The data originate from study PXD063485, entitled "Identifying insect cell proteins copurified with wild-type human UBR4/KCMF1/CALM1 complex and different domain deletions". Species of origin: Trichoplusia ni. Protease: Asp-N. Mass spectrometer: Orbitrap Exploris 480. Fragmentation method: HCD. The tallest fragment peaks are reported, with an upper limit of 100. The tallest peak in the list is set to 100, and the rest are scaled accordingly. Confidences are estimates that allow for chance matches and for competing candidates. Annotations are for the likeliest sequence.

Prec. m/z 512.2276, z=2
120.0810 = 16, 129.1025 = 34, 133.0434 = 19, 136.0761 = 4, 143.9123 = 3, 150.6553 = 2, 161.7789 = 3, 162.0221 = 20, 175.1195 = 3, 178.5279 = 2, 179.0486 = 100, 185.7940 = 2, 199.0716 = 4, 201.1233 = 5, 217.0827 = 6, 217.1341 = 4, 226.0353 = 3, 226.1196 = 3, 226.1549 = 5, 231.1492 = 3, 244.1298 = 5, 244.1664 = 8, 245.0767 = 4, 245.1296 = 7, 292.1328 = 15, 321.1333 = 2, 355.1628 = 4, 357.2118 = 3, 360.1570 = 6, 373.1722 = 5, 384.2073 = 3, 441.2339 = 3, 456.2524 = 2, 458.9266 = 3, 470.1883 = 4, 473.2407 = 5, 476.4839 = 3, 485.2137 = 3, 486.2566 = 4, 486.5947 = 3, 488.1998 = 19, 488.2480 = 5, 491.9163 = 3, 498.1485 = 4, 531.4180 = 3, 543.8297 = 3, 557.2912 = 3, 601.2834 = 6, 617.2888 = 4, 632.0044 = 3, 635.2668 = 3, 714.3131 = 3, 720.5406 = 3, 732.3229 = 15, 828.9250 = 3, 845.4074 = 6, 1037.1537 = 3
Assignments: 179.0486 y1; 292.1328 y2; 245.0767 b2; 373.1722 b3; 488.1998 b4; 732.3229 b6; 845.4074 b7; 355.1628 b3-H2O; 470.1883 b4-H2O; 714.3131 b6-H2O; 217.0827 a2; 217.1341 int. PF-CO; 244.1298 int. KD; 245.1296 int. PF; 360.1570 int. DPF; 473.2407 int. DPFL; 488.2480 int. KDPF; 120.0810 F immonium; 133.0434 C(cam) immonium
Peptide matches:
1) DEKDPFLC(+57.02) - confident, 99%
Error: +2.7 ppm
From protein: Protein purity of essence (LOC113494523, A0A7E5VK81)
Taxon: Trichoplusia ni
Observed mass: 1022.441 Da
Specificity: one end was not made by the enzyme
Stretches of unproven order: D1-E2, P5-F6